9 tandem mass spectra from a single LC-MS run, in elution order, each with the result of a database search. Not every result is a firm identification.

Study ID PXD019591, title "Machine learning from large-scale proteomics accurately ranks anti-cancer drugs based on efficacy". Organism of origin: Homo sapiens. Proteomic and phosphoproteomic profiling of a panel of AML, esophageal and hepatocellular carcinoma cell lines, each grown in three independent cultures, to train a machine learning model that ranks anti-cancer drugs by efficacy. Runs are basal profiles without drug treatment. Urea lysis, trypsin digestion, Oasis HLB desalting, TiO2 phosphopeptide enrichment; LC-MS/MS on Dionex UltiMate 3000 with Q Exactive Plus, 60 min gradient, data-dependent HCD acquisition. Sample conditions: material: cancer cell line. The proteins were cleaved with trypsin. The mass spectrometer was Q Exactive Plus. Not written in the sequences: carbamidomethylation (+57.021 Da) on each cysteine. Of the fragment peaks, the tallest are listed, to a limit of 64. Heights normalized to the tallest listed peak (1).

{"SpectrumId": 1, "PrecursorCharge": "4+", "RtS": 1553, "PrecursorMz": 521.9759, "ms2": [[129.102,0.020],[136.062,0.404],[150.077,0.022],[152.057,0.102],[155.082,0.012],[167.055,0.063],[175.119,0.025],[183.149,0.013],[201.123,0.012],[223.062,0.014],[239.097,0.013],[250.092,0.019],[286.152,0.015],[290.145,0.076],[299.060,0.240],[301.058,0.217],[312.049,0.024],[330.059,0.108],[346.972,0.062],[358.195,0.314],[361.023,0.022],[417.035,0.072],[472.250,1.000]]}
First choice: no peptide assigned

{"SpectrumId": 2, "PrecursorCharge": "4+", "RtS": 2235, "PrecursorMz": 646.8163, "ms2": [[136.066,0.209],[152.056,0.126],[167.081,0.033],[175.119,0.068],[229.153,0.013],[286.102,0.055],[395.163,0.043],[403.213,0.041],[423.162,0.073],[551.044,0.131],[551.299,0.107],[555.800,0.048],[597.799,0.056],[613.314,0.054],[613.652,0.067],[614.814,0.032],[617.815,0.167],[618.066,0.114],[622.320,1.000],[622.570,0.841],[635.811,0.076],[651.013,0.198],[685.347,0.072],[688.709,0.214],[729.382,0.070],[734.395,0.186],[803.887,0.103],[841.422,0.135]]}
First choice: S(ph)SEHLLRPSQVCPQRPLSQER - uncertain, 50%; or SS(ph)EHLLRPSQVCPQRPLSQER - uncertain, 45%
The peaks do not settle the modification site.
Peak annotations, assuming the first: {"y1": 175.12, "b3-98": 286.10, "b7-98^2+": 403.21, "b4-98": 423.16, "y18^4+": 551.04, "y18^4+ M+1": 551.30, "y9^2+": 555.80, "y15^3+": 613.31, "y15^3+ M+1": 613.65, "precursor-98^4+": 622.32, "precursor-98^4+ M+1": 622.57, "y10^2+": 635.81, "y16^3+": 651.01, "y11^2+": 685.35, "y17^3+": 688.71, "y6": 729.38, "y18^3+": 734.40, "y14^2+": 841.42}

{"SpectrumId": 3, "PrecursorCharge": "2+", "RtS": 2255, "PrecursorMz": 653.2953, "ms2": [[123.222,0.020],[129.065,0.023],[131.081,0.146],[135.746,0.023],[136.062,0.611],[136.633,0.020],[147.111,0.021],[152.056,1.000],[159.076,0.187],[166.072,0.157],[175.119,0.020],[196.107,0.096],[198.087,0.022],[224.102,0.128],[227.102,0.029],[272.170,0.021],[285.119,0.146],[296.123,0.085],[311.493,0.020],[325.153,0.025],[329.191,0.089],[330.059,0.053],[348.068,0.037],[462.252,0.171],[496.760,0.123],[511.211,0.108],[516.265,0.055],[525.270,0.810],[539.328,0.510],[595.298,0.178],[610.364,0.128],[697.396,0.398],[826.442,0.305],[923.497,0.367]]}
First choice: unassigned

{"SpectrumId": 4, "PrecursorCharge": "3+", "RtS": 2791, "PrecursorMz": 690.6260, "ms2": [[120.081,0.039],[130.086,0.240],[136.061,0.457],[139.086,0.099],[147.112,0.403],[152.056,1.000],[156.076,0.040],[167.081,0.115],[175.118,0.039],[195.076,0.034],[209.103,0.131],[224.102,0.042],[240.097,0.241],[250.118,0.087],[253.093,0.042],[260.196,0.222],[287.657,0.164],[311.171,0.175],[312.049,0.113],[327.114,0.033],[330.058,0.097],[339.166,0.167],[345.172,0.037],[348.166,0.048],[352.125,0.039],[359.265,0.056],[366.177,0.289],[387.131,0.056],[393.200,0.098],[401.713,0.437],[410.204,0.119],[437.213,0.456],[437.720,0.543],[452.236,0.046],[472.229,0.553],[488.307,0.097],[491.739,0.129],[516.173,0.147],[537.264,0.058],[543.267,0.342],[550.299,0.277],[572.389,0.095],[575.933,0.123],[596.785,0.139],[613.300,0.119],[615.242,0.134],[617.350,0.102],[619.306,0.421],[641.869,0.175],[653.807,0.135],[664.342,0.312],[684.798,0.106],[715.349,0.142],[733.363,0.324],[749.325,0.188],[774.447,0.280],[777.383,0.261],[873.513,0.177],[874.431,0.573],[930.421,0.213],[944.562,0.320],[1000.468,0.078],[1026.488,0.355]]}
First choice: LDHALNS(ph)PTS(ph)PCEEVIK - probable, 90%; or LDHALNS(ph)PT(ph)SPCEEVIK - outside chance, 5%
The peaks do not settle the modification site.
Stretches of unproven order: L1-H3, S7-S10
Peak annotations, assuming the first: {"y1-17": 130.09, "y1": 147.11, "y2": 260.20, "b3-18": 348.17, "y3": 359.27, "b3": 366.18, "int PCE": 387.13, "b4": 437.21, "y7^2+": 437.72, "y8-98^2+": 472.23, "y4": 488.31, "int PCEE": 516.17, "b5": 550.30, "int PCEEV": 615.24, "y5": 617.35, "b6": 664.34, "b7-98": 733.36, "y6": 777.38, "y7": 874.43}

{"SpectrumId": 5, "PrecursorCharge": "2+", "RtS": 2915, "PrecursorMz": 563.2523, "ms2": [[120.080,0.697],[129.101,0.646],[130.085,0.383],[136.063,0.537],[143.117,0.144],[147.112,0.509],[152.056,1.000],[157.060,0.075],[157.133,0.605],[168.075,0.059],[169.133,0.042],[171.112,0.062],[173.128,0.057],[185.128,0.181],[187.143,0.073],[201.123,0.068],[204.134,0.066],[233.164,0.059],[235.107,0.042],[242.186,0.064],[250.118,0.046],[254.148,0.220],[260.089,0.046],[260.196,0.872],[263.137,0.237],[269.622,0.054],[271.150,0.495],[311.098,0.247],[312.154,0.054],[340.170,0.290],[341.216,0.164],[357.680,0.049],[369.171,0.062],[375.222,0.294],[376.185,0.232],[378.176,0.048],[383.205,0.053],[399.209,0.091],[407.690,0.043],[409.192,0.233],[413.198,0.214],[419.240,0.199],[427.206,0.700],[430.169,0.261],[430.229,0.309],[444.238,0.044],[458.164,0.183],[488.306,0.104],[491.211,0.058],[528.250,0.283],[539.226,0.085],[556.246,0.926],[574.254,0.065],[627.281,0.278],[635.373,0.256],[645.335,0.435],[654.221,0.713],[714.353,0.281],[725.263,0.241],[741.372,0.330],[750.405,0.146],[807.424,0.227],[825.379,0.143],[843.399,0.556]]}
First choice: not identified

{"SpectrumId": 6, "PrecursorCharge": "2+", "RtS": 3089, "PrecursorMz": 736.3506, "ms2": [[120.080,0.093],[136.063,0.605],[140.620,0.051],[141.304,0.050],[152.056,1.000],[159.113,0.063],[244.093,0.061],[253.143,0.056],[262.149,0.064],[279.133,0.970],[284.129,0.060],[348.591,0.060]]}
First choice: none found

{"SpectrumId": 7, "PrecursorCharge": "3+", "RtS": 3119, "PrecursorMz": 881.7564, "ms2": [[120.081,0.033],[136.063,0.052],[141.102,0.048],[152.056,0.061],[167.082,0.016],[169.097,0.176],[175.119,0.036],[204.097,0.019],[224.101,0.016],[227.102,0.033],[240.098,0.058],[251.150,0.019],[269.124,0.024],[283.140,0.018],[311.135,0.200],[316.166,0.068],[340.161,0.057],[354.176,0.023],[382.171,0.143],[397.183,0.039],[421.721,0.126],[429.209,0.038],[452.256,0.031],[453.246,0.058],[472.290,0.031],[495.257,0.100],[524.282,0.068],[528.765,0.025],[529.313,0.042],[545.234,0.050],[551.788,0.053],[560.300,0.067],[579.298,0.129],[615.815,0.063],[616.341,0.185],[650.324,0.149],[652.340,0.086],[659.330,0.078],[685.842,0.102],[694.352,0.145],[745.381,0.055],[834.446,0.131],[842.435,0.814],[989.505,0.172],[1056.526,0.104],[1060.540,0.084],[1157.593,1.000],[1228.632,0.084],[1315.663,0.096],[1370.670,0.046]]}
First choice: no reliable match

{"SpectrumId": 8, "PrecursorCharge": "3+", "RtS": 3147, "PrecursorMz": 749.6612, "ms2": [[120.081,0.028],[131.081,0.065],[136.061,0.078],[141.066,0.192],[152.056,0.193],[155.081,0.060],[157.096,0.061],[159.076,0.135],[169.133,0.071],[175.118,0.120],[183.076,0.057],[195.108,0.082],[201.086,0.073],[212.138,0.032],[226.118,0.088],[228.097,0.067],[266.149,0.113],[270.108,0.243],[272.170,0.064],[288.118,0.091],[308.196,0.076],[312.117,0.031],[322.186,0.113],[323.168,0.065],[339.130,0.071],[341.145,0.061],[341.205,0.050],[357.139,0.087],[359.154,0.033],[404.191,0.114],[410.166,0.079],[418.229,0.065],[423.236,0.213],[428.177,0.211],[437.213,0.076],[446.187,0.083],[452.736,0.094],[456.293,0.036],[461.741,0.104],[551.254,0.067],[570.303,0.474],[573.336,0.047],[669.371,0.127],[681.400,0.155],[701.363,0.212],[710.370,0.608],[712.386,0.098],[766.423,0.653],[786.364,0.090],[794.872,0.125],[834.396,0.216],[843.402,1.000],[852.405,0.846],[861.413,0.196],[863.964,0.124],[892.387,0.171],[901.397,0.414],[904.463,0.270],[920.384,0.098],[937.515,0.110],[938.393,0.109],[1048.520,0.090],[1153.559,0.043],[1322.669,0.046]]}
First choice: GTEASPPQNNSGSSS(ph)PVFTFR - probable, 95%
Stretches of unproven order: G1-T2, P6-S15
Peak annotations: {"immonium F": 120.08, "a2": 131.08, "b2-18": 141.07, "b2": 159.08, "y1": 175.12, "int EA-18": 183.08, "int EA": 201.09, "int PQ": 226.12, "b3-18": 270.11, "b3": 288.12, "y2": 322.19, "int PPQ": 323.17, "b4-18": 341.15, "b4": 359.15, "y7-98^2+": 418.23, "y3": 423.24, "b5-18": 428.18, "int PPQN": 437.21, "b5": 446.19, "y8-98^2+": 461.74, "int PPQNN": 551.25, "y4": 570.30, "y5": 669.37, "y6": 766.42, "y16-98^2+": 852.41, "y16-18^2+": 892.39, "y16^2+": 901.40, "y11-98": 1153.56}

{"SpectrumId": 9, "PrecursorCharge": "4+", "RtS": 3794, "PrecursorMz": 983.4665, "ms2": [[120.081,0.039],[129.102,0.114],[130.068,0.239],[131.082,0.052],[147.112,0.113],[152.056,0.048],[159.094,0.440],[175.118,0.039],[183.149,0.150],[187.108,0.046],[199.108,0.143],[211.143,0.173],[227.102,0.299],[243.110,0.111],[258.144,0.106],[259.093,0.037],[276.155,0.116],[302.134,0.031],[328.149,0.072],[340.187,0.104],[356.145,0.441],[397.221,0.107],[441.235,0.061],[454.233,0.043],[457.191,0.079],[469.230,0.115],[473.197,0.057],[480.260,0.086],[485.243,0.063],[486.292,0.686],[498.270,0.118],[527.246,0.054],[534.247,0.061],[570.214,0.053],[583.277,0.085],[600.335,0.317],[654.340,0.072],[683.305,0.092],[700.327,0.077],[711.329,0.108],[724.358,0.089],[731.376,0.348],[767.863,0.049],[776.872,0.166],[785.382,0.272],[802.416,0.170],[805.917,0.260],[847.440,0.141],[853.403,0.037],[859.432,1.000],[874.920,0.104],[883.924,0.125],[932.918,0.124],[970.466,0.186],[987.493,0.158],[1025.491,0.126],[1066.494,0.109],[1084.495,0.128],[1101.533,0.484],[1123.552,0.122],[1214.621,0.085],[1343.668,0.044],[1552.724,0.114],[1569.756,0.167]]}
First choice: SAGQENLETLKS(ph)PETQAPLWTPEEINQGAMNPLEK - favoured, 65%; or SAGQENLET(ph)LKSPETQAPLWTPEEINQGAMNPLEK - outside chance, 15%; or SAGQENLETLKSPET(ph)QAPLWTPEEINQGAMNPLEK - outside chance, 10%
The peaks do not settle the modification site.
Peak annotations, assuming the first: {"y1-18": 129.10, "y2-17^2+": 130.07, "a2": 131.08, "y1": 147.11, "immonium W": 159.09, "int PL-28": 183.15, "int TP": 199.11, "int PL": 211.14, "int PE": 227.10, "int NQ": 243.11, "y2-18": 258.14, "int EE": 259.09, "y2": 276.16, "int PET": 328.15, "int PLE": 340.19, "int PEE": 356.15, "int PLW": 397.22, "int TPEE": 457.19, "int PEEI": 469.23, "b5": 473.20, "y9-18^2+": 485.24, "y4": 486.29, "int PLWT": 498.27, "int PETQA": 527.25, "b6-17": 570.21, "y5": 600.34, "b7-17": 683.31, "b7": 700.33, "int PEEINQ": 711.33, "y6": 731.38, "y14-17^2+": 776.87, "y14^2+": 785.38, "y7": 802.42, "y8": 859.43, "b17-98^2+": 883.92, "b17^2+": 932.92, "y9-17": 970.47, "y9": 987.49, "b10-18": 1025.49, "y10": 1101.53, "y11": 1214.62, "y12": 1343.67, "y14-17": 1552.72, "y14": 1569.76}